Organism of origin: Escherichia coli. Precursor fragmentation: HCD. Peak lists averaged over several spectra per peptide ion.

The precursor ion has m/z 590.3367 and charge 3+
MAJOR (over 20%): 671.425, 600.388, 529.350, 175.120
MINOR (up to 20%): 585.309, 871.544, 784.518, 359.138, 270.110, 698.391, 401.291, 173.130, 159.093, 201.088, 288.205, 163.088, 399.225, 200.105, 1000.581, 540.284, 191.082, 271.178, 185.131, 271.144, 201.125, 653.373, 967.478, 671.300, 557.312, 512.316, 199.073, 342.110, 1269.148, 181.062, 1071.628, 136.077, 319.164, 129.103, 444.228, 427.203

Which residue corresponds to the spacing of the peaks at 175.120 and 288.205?
A difference of 113.085 is observed; it matches leucine or isoleucine (L/I), residue mass 113.084.

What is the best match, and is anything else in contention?
WGDLLIAESIAAQILR
ID confidence: near certain
Close rivals: none in contention

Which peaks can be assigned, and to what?
159.093 -> immonium W, 173.130 -> int. SI-CO, 175.120 -> y1, 185.131 -> int. IA, 200.105 -> int. AQ, 201.088 -> int. AE, 201.125 -> int. SI, 271.144 -> int. AAQ, 271.178 -> y2-NH3, 288.205 -> y2, 359.138 -> b3, 399.225 -> int. GDLL, 401.291 -> y3, 529.350 -> y4, 557.312 -> a5, 585.309 -> b5, 600.388 -> y5, 671.425 -> y6, 698.391 -> b6, 784.518 -> y7, 871.544 -> y8, 1000.581 -> y9, 1071.628 -> y10

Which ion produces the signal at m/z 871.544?
The ion observed at m/z 871.544 is y8. It represents the last 8 residues (SIAAQILR), charge 1+.

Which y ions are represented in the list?
y1, y2, y3, y4, y5, y6, y7, y8, y9 and y10.

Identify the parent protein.
Toxin YjjJ (yjjJ, P39410), residues 238 to 253.